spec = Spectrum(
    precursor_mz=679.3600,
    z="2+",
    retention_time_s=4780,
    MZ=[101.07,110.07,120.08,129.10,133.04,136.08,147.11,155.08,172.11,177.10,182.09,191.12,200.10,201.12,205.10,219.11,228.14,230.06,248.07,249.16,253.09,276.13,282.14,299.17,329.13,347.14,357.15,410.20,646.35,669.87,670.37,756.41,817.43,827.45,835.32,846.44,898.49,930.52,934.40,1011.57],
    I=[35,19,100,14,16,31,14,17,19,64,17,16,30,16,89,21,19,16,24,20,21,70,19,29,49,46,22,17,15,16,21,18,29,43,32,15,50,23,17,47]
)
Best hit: QAVQ[+0.9840]ILDELAEK (leaning, 65%); or QAVQILDELAEK selected as M+1 (doubtful, 25%)
Either deamidation, or the instrument picked a heavier isotope.
Protein match: Endophilin-A2 (SH3GL1, Q99961); Position in protein: 228-239; Neutral mass: 1356.705 Da
Fragment assignments for the first candidate:
y_1: 147.11
y_7: 817.43
y_8: 930.52
b_2: 200.10
b_3: 299.17
y_1-18: 129.10
b_2-18: 182.09
b_3-17: 282.14
b_4-18: 410.20
a_1: 101.07
a_2: 172.11
p-18^2: 670.37

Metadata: Biological source: Homo sapiens. Sample conditions: material: cultured cells; fraction: HILIC fraction 08. The digest was prepared with trypsin. Fragmentation type: HCD.